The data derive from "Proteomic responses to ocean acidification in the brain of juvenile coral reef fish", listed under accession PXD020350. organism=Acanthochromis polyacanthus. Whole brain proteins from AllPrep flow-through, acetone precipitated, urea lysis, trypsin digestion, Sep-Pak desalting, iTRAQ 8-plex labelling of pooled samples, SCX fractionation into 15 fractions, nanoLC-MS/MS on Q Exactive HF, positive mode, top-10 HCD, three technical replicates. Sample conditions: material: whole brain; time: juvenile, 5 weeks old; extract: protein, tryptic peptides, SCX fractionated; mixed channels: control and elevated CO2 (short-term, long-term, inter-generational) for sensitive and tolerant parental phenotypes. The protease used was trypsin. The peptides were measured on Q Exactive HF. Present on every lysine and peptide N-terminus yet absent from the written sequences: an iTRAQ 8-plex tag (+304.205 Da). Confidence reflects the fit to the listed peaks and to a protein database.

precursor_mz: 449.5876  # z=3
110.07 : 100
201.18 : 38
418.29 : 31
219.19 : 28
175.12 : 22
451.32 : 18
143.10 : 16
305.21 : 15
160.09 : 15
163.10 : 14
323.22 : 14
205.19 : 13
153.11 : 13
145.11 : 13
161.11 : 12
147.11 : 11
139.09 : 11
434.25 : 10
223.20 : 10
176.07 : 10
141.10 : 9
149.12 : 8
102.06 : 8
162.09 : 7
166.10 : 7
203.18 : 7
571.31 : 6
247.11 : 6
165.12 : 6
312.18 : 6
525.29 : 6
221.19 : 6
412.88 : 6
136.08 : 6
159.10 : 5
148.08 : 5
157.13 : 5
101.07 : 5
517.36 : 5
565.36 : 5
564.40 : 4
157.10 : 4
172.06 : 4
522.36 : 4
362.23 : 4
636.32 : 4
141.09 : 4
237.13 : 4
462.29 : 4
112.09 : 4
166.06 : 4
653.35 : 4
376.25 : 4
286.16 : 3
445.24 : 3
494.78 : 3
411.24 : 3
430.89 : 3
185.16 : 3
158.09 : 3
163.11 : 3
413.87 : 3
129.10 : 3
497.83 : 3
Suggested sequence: LFEQNVHR
Assignment confidence: 99%
Modifications: only the fixed ones
Calculated mass: 1345.7409 Da
Matched intensity: 33%
Bond coverage: 7 of 7
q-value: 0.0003
Matched peaks: H immonium = 110.07, b1 = 418.29, y1 = 175.12, E immonium = 102.06, y2 = 312.18, y4 = 525.29, y2-17^2+ = 148.08, Q immonium = 101.07, b2 = 565.36, y5-17 = 636.32, R-17 immonium = 112.09, y5 = 653.35, y3 = 411.24, y1-17 = 158.09